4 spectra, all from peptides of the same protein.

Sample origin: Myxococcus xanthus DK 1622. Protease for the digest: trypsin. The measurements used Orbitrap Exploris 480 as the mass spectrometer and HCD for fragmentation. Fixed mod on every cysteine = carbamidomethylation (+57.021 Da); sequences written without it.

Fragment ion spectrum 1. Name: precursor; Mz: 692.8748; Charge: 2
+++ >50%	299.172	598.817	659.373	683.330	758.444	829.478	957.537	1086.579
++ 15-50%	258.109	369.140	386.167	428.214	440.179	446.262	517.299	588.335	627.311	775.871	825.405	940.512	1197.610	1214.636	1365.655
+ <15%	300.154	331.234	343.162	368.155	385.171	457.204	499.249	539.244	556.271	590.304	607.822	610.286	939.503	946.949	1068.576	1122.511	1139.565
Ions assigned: 331.234 -> y3; 446.262 -> y4; 517.299 -> y5; 588.335 -> y6; 659.373 -> y7; 758.444 -> y8; 829.478 -> y9; 957.537 -> y10; 1086.579 -> y11; 1214.636 -> y12; 607.822 -> y12^2+; 299.172 -> b3; 428.214 -> b4; 556.271 -> b5; 627.311 -> b6; 940.512 -> y10-NH3; 1068.576 -> y11-H2O; 1197.610 -> y12-NH3; 598.817 -> y12-H2O^2+; 539.244 -> b5-NH3; 610.286 -> b6-NH3; 258.109 -> internal-QE; 300.154 -> internal-ADL; 368.155 -> internal-QEQ-H2O; 386.167 -> internal-QEQ; 457.204 -> internal-QEQA
Match: AVQEQAVAAADLAK
Estimated confidence: secure, 99%

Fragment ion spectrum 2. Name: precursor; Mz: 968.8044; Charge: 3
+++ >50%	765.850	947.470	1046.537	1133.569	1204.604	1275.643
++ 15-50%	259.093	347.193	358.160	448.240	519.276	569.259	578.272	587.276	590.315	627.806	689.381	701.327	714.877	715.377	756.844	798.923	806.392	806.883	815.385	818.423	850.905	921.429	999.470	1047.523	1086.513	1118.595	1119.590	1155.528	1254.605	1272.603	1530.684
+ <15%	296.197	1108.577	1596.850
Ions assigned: 347.193 -> y3; 448.240 -> y4; 519.276 -> y5; 590.315 -> y6; 689.381 -> y7; 818.423 -> y8; 947.470 -> y9; 1046.537 -> y10; 1133.569 -> y11; 1204.604 -> y12; 1275.643 -> y13; 999.470 -> b10; 1086.513 -> b11; 587.276 -> b12^2+; 1272.603 -> b13; 701.327 -> b14^2+; 1530.684 -> b15; 765.850 -> b15^2+; 815.385 -> b16^2+; 850.905 -> b17^2+; 1155.528 -> b12-H2O; 578.272 -> b12-H2O^2+; 1254.605 -> b13-H2O; 627.806 -> b13-H2O^2+; 756.844 -> b15-H2O^2+; 259.093 -> internal-EE; 358.160 -> internal-VEE
Match: TLETHSASTASSVEEVAASVEEVAATAEK
Estimated confidence: secure, 99%

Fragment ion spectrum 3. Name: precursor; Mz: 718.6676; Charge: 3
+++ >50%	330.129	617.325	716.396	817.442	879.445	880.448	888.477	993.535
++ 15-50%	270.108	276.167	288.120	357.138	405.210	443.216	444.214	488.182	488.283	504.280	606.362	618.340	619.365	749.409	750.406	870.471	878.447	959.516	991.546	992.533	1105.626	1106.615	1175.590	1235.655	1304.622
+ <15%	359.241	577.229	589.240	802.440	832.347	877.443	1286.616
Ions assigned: 359.241 -> y3; 488.283 -> y4; 617.325 -> y5; 716.396 -> y6; 817.442 -> y7; 888.477 -> y8; 959.516 -> y9; 1175.590 -> y11; 1304.622 -> y12; 288.120 -> b3; 577.229 -> b6; 870.471 -> y8-H2O; 1286.616 -> y12-H2O; 270.108 -> b3-H2O; 357.138 -> b4-H2O; 488.182 -> b5-H2O; 832.347 -> b9-H2O; 443.216 -> internal-EELA
Match: DATSMASSVEDTAATVEELAR
Estimated confidence: secure, 99%

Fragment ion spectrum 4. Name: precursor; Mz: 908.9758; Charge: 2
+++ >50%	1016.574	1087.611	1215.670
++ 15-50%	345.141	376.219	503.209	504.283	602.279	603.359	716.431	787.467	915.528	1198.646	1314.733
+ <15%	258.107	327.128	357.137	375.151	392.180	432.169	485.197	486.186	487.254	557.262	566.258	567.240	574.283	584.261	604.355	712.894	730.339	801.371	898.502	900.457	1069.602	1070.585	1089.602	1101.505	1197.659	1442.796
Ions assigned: 376.219 -> y4; 504.283 -> y5; 716.431 -> y7; 787.467 -> y8; 915.528 -> y9; 1016.574 -> y10; 1087.611 -> y11; 1215.670 -> y12; 1314.733 -> y13; 1442.796 -> y14; 375.151 -> b4; 503.209 -> b5; 602.279 -> b6; 730.339 -> b7; 801.371 -> b8; 487.254 -> y5-NH3; 898.502 -> y9-NH3; 1069.602 -> y11-H2O; 1070.585 -> y11-NH3; 1197.659 -> y12-H2O; 1198.646 -> y12-NH3; 712.894 -> y14-H2O^2+; 357.137 -> b4-H2O; 485.197 -> b5-H2O; 486.186 -> b5-NH3; 574.283 -> a6; 900.457 -> p-NH3^2+; 258.107 -> internal-EQ; 327.128 -> internal-SEQ-H2O; 345.141 -> internal-SEQ
Match: ASSEQVQATQALVQGTAK
Estimated confidence: secure, 99%

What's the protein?
Methyl-accepting chemotaxis protein (MXAN_6962, Q1CWZ6).

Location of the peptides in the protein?
DATSMASSVEDTAATVEELAR (199-219), TLETHSASTASSVEEVAASVEEVAATAEK (230-258), ASSEQVQATQALVQGTAK (479-496), AVQEQAVAAADLAK (563-576).

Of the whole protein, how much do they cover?
82 of 821 residues; coverage 10%.